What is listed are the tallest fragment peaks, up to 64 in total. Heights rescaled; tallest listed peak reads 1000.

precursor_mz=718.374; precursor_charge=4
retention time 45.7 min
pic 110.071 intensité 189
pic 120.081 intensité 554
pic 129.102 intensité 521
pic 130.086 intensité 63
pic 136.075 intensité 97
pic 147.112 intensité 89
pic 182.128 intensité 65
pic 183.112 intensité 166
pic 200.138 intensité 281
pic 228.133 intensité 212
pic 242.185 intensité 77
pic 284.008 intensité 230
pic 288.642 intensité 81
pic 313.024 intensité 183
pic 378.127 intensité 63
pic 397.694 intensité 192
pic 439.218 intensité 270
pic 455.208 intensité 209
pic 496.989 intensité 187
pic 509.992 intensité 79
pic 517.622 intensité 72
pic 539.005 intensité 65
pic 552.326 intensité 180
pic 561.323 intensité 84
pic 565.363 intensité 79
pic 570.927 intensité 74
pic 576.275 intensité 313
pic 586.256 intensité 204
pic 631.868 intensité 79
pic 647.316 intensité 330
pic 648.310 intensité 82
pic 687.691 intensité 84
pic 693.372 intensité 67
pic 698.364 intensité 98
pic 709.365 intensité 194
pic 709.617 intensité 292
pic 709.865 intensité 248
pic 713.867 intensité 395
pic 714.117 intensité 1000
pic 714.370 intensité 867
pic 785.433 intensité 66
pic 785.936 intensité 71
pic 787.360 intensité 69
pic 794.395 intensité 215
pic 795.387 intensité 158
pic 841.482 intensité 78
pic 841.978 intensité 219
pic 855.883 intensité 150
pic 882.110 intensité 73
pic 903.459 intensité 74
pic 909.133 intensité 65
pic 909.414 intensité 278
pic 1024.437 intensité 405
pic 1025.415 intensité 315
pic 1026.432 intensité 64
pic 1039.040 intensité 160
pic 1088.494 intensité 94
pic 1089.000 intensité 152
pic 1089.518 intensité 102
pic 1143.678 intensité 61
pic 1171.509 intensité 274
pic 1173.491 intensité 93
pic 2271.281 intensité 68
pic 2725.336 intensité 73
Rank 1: QVLKIISSYKHTTSIFDDFAHYEK (confident, 99%)
Modified residues: none | Theoretical neutral mass: 2869.4650 Da | Share of listed intensity explained: 69% | Bond coverage: 12 of 23 | Source protein: YTH domain-containing family protein 1 (YTHDF1, Q9BYJ9) | Residues whose order the peaks leave open: Q1-V2, L3-I6, S7-K10, T12-I15, Y22-E23
Labelled peaks: [(147.112, "y1"), (439.218, "y3"), (576.275, "y4"), (288.642, "y4++"), (647.316, "y5"), (397.694, "y6++"), (909.414, "y7"), (455.208, "y7++"), (1024.437, "y8"), (1171.509, "y9"), (586.256, "y9++"), (787.360, "y13++"), (855.883, "y14++"), (570.927, "y14+++"), (1088.494, "y18++"), (228.133, "b2"), (1039.040, "b18++"), (129.102, "y1-H2O"), (130.086, "y1-NH3"), (565.363, "b5-NH3"), (1143.678, "b10-NH3"), (785.433, "b14-NH3++"), (841.482, "b15-H2O++"), (841.978, "b15-NH3++"), (200.138, "a2"), (713.867, "p-H2O++++"), (714.117, "p-NH3++++"), (242.185, "int LK"), (378.127, "int FDD"), (110.071, "imm(H)"), (120.081, "imm(F)"), (136.075, "imm(Y)"), (714.370, "p-NH3++++ isotope"), (785.936, "b14-NH3++ isotope"), (1089.000, "y18++ isotope")]

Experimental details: The sample is from Homo sapiens. Proteolysis was carried out with trypsin. Fragmentation type: HCD.